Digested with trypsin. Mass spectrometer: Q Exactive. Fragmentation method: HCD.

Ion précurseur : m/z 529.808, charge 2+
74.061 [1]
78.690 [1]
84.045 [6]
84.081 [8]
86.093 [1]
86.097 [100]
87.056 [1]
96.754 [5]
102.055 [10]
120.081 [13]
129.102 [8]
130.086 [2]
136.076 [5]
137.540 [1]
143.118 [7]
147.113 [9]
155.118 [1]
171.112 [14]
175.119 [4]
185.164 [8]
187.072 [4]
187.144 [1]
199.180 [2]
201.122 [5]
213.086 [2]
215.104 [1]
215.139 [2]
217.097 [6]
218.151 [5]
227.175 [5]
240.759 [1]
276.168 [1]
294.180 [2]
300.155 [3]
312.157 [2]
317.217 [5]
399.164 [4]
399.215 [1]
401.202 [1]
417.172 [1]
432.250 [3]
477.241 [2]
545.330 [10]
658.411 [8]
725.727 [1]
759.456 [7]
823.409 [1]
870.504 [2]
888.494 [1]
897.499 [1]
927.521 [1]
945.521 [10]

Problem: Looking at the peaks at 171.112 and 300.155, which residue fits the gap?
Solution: The gap equals 129.043 and corresponds to glutamate (E), which has a residue mass of 129.043.

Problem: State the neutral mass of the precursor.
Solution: From (m/z − 1.00728) × 2 we get 1057.601 Da.

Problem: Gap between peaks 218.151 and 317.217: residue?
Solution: Here the gap is 99.066, a match for valine (V) with its residue mass of 99.068.

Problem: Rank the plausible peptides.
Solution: LGETLLDVAK - very high

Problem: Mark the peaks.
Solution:
74.061 → imm(T)
84.045 → imm(E-H2O)
84.081 → imm(K-NH3)
86.097 → imm(L/I)
102.055 → imm(E)
129.102 → y1-H2O
130.086 → y1-NH3
143.118 → a2
147.113 → y1
171.112 → b2
187.072 → int. GE
187.144 → int. TL-CO
199.180 → int. LL-CO
201.122 → y2-NH3
215.104 → int. DV
215.139 → int. TL
218.151 → y2
227.175 → int. LL
300.155 → b3
317.217 → y3
401.202 → b4
432.250 → y4
545.330 → y5
658.411 → y6
759.456 → y7
870.504 → y8-H2O
888.494 → y8
927.521 → y9-H2O
945.521 → y9

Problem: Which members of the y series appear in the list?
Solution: y1, y2, y3, y4, y5, y6, y7, y8 and y9.